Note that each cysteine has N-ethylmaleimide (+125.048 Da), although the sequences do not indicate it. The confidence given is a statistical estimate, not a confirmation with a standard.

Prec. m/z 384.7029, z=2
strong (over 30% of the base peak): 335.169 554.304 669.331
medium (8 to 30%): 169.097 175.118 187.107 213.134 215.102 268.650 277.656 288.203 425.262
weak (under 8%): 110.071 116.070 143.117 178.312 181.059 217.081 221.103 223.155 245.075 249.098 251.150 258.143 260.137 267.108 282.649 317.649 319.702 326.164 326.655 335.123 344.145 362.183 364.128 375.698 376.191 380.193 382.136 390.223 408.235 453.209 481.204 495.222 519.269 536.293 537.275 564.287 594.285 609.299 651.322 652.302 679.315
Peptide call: VDPANPR, probability 55%; else another sequence or form, probability 45%
Fragment matches: y6 at 669.331, y5 at 554.304, y6++ at 335.169, y1 at 175.118, b2 at 215.102, y5++ at 277.656, a2 at 187.107, internal PA at 169.097, y6-NH3 at 652.302, y6-H2O at 651.322, precursor-H2O++ at 375.698, y6-H2O++ at 326.164, y5-NH3 at 537.275, y6-NH3++ at 326.655, internal PANP at 380.193, precursor-NH3++ at 376.191, b6 at 594.285

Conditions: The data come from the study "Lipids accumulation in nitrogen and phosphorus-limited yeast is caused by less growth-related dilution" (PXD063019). Species in the dataset: Yarrowia lipolytica and Rhodotorula toruloides. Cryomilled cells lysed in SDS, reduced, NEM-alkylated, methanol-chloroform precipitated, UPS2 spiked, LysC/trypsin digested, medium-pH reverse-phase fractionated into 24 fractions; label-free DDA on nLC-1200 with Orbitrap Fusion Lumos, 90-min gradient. Recorded for this sample: strain: IFO0880; material: cells; method: label-free data-dependent acquisition, Orbitrap Fusion Lumos. Cleaved with trypsin. Fragmentation: HCD.